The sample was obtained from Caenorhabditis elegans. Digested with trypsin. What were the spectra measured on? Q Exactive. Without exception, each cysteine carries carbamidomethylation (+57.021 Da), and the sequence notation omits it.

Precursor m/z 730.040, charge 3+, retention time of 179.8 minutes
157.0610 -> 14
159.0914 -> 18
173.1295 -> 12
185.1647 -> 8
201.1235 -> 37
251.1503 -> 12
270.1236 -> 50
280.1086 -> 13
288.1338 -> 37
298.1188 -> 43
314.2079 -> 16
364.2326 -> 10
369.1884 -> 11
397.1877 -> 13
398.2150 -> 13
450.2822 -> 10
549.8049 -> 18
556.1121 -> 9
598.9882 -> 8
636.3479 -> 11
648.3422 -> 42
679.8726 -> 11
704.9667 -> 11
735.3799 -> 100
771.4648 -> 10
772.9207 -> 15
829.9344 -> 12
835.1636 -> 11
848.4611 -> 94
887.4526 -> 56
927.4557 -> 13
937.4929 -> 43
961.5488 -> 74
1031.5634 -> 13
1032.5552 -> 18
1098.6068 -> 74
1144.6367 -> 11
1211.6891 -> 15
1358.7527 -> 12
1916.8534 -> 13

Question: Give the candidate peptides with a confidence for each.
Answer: EWVDNWFIHLISPNVYR
Confidence: confident, 99%
Runners-up: n/a

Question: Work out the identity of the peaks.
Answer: Imm-W at 159.09, int IS-CO at 173.13, int IS at 201.12, int IH at 251.15, a2 at 288.13, b2-H2O at 298.12, int LIS at 314.21, int IHL at 364.23, b3-H2O at 397.19, int FIH at 398.22, y9²⁺ at 549.80, y5 at 648.34, y11²⁺ at 679.87, y6 at 735.38, y12²⁺ at 772.92, y13²⁺ at 829.93, y7 at 848.46, y14²⁺ at 887.45, y8 at 961.55, y9 at 1098.61, y10 at 1211.69, y11 at 1358.75

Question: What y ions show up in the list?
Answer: y5, y6, y7, y8, y9, y10, y11, y12, y13 and y14.

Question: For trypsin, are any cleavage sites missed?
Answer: Missed cleavages: none.